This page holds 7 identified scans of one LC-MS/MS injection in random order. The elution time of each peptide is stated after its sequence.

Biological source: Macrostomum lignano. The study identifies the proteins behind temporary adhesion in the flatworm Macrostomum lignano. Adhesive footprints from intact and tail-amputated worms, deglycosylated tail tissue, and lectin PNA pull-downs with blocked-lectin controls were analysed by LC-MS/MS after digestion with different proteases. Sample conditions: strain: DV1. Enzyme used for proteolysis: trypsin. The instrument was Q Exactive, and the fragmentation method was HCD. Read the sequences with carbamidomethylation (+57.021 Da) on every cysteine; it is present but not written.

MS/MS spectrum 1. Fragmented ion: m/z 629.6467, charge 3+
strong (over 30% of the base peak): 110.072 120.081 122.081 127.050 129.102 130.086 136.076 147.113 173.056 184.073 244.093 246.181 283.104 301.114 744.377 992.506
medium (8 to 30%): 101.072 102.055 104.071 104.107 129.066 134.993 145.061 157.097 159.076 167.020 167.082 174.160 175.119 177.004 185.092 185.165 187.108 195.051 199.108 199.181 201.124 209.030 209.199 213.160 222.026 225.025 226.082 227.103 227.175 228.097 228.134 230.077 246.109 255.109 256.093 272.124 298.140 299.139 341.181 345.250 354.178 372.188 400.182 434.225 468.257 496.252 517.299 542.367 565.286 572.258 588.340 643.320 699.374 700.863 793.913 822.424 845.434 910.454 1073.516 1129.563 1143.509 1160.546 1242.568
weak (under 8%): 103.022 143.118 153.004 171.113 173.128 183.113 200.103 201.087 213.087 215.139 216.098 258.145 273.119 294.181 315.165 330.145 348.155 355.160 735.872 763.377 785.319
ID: GDAGVSGTLHFEQAGDVVK (prob. 99%)
Fragment annotation: 101.072 imm Q | 102.055 imm E | 110.072 imm H | 120.081 imm F | 129.102 y1-H2O | 130.086 y1-NH3 | 145.061 a2 | 147.113 y1 | 173.056 b2 | 173.128 y3²⁺ | 216.098 a3 | 226.082 b3-H2O | 228.097 internal-SGT-H2O | 228.134 internal-AGV | 244.093 b3 | 246.109 internal-SGT | 246.181 y2 | 272.124 internal-GDV | 273.119 a4 | 283.104 b4-H2O | 301.114 b4 | 315.165 internal-AGVS | 345.250 y3 | 372.188 a5 | 400.182 b5 | 517.299 y5 | 565.286 y10²⁺ | 588.340 y6 | 699.374 y7-NH3 | 700.863 y13²⁺ | 735.872 y14-NH3²⁺ | 744.377 y14²⁺ | 793.913 y15²⁺ | 822.424 y16²⁺ | 845.434 y8 | 992.506 y9 | 1129.563 y10
Probable co-eluting peptide: PSYAEYLSAEK, 2+, precursor 629.30. Ions: 185.092 b2 | 348.155 b3 | 434.225 y4 | 910.454 y8 | 1073.516 y9 | 1160.546 y10
Elution time: 37.5 minutes

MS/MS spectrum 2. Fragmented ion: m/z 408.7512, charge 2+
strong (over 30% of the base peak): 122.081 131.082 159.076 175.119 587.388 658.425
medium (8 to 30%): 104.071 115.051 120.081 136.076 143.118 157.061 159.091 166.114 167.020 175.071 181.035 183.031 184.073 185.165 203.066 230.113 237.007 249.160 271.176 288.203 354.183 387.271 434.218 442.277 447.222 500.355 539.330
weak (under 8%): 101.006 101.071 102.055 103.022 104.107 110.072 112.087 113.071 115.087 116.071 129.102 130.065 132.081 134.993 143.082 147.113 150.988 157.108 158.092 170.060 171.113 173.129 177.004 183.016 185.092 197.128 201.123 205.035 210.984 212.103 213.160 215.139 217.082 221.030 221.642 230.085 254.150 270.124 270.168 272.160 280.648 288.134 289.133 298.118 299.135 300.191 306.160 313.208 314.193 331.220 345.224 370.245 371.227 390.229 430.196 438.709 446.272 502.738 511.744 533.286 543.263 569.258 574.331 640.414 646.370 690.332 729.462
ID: SAASIVLR (prob. 99%)
Fragment annotation: 112.087 imm R-NH3 | 131.082 a2 | 157.108 y1-H2O | 158.092 y1-NH3 | 159.076 b2 | 175.119 y1 | 212.103 b3-H2O | 230.113 b3 | 254.150 internal-ASI-H2O | 271.176 y2-NH3 | 272.160 internal-ASI | 288.203 y2 | 299.135 b4-H2O | 300.191 internal-SIV | 370.245 y3-NH3 | 371.227 internal-ASIV | 387.271 y3 | 500.355 y4 | 587.388 y5 | 640.414 y6-H2O | 658.425 y6 | 729.462 y7
Elution time: 30.6 minutes

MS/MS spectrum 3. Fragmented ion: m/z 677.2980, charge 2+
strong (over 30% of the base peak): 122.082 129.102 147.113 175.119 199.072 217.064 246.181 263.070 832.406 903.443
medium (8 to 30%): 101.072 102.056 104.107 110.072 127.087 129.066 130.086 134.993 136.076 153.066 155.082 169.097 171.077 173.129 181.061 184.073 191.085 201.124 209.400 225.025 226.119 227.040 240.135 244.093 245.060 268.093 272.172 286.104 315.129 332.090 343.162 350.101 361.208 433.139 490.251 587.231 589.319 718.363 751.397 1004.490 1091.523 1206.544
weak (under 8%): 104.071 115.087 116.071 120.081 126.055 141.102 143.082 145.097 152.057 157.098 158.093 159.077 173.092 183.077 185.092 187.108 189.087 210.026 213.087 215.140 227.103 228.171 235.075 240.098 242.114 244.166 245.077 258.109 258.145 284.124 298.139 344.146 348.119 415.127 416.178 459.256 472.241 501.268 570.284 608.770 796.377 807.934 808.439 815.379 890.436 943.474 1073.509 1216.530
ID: M(ox)DSTANEVEDVK (prob. 99%)
Fragment annotation: 102.056 imm E | 129.102 y1-H2O | 130.086 y1-NH3 | 147.113 y1 | 199.072 b2-CH4SO | 228.171 y2-H2O | 235.075 a2 | 245.060 b2-H2O | 246.181 y2 | 263.070 b2 | 286.104 b3-CH4SO | 315.129 internal-ANE | 332.090 b3-H2O | 343.162 internal-NEV | 344.146 internal-VED | 350.101 b3 | 361.208 y3 | 416.178 internal-TANE | 433.139 b4-H2O | 472.241 y4-H2O | 490.251 y4 | 589.319 y5 | 718.363 y6 | 815.379 y7-NH3 | 832.406 y7 | 903.443 y8 | 1004.490 y9 | 1073.509 y10-H2O | 1091.523 y10 | 1206.544 y11
Elution time: 24.1 minutes

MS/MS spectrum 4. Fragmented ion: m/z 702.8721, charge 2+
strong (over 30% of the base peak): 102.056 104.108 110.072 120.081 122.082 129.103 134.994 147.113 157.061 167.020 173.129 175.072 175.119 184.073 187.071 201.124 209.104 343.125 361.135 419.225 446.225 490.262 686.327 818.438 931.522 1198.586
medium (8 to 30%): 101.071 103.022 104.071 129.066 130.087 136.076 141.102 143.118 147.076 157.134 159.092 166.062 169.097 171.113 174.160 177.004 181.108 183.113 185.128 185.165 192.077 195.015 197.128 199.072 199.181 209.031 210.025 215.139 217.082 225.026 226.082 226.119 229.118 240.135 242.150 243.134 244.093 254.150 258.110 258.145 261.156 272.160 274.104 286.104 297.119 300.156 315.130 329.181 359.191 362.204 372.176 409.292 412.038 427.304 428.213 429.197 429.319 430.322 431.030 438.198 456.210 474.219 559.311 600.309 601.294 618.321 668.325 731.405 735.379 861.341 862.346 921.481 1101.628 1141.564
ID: SSEGIISLQAGTNK (prob. 99%)
Fragment annotation: 101.071 imm Q | 102.056 imm E | 129.103 y1-H2O | 130.087 y1-NH3 | 147.076 a2 | 147.113 y1 | 157.061 b2-H2O | 175.072 b2 | 261.156 y2 | 274.104 internal-SEG | 286.104 b3-H2O | 300.156 internal-EGI | 329.181 internal-SLQ | 343.125 b4-H2O | 361.135 b4 | 362.204 y3 | 419.225 y4 | 446.225 a5 | 456.210 b5-H2O | 474.219 b5 | 490.262 y5 | 600.309 y6-H2O | 601.294 y6-NH3 | 618.321 y6 | 731.405 y7 | 818.438 y8 | 931.522 y9 | 1101.628 y11
Elution time: 34.9 minutes

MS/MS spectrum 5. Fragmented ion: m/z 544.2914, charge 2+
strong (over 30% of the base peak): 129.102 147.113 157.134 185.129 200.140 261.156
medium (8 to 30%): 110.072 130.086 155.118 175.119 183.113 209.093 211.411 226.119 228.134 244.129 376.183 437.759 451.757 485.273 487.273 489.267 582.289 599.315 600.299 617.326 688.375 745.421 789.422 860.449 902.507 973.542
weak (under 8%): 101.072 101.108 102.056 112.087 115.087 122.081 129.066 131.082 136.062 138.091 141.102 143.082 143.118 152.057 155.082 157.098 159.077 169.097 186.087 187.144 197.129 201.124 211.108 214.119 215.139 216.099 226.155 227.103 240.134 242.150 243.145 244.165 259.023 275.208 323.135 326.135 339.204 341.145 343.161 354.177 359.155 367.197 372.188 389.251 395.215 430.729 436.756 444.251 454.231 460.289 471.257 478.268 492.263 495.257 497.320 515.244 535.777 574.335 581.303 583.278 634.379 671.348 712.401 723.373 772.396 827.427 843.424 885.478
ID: NLDKQIDNK (prob. 99%)
Fragment annotation: 101.072 imm Q | 101.108 imm K | 129.102 y1-H2O | 130.086 y1-NH3 | 147.113 y1 | 200.140 a2 | 211.108 b2-NH3 | 228.134 b2 | 242.150 internal-QI | 243.145 y2-H2O | 244.129 y2-NH3 | 261.156 y2 | 326.135 b3-NH3 | 343.161 b3 | 359.155 y3-NH3 | 372.188 internal-DKQ | 376.183 y3 | 430.729 y7²⁺ | 454.231 b4-NH3 | 471.257 b4 | 478.268 y8-H2O²⁺ | 485.273 internal-LDKQ | 487.273 y8²⁺ | 489.267 y4 | 535.777 precursor-NH3²⁺ | 581.303 b5-H2O | 582.289 b5-NH3 | 599.315 b5 | 600.299 y5-NH3 | 617.326 y5 | 712.401 b6 | 745.421 y6 | 827.427 b7 | 843.424 y7-NH3 | 860.449 y7 | 973.542 y8
Elution time: 17.8 minutes

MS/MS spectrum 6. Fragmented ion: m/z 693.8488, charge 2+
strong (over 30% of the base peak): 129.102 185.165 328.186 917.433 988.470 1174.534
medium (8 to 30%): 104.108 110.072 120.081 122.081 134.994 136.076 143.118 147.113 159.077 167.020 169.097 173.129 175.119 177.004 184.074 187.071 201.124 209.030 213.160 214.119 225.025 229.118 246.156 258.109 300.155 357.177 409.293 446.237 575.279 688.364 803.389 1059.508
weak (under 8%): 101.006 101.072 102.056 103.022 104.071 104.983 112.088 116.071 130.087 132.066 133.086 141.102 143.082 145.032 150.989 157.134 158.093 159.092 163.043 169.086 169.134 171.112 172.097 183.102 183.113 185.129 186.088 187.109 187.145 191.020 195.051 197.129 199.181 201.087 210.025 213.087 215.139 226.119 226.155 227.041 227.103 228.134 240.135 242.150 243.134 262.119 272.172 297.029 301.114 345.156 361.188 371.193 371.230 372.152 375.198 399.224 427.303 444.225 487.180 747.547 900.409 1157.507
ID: VIDAANDIEAEAR (prob. 99%)
Fragment annotation: 102.056 imm E | 112.088 imm R-NH3 | 143.082 internal-AA | 158.093 y1-NH3 | 159.077 internal-DA-CO | 175.119 y1 | 185.165 a2 | 186.088 internal-AN | 187.071 internal-DA | 201.087 internal-EA | 201.124 internal-ID-CO | 213.160 b2 | 215.139 internal-IE-CO | 229.118 internal-ID | 243.134 internal-IE | 246.156 y2 | 258.109 internal-DAA | 300.155 internal-IDA | 301.114 internal-AND | 328.186 b3 | 371.193 internal-IDAA | 371.230 a4 | 372.152 internal-DAAN | 375.198 y3 | 399.224 b4 | 446.237 y4 | 575.279 y5 | 688.364 y6 | 803.389 y7 | 900.409 y8-NH3 | 917.433 y8 | 988.470 y9 | 1059.508 y10 | 1157.507 y11-NH3 | 1174.534 y11
Elution time: 34.4 minutes

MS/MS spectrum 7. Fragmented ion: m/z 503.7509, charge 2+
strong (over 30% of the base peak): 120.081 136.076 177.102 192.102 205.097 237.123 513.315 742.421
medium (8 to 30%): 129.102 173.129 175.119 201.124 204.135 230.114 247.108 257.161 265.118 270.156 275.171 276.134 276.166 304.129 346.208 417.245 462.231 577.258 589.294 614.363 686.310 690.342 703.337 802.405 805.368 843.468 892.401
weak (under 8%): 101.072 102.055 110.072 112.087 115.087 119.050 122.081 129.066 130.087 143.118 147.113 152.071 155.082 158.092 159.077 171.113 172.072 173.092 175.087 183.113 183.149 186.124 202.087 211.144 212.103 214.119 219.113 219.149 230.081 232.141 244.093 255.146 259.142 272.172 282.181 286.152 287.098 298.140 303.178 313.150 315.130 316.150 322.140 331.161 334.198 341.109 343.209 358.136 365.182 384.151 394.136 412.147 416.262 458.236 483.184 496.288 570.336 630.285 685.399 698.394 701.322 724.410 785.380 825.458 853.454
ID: GFVNGDAAAGK (prob. 99%)
Fragment annotation: 120.081 imm F | 129.102 y1-H2O | 130.087 y1-NH3 | 147.113 y1 | 177.102 a2 | 186.124 y2-H2O | 204.135 y2 | 205.097 b2 | 214.119 internal-AAA | 244.093 internal-GDA | 257.161 y3-H2O | 275.171 y3 | 286.152 b3-H2O | 287.098 internal-NGD | 315.130 internal-GDAA | 346.208 y4 | 358.136 internal-NGDA | 417.245 y5 | 589.294 y7 | 686.310 y8-NH3 | 703.337 y8 | 785.380 y9-NH3 | 802.405 y9
Probable co-eluting peptide: YTGATPIAGR, 2+, precursor 503.77. Ions: 175.119 y1 | 232.141 y2 | 265.118 b2 | 303.178 y3 | 322.140 b3 | 416.262 y4 | 513.315 y5 | 614.363 y6 | 685.399 y7 | 742.421 y8 | 843.468 y9
Elution time: 23.7 minutes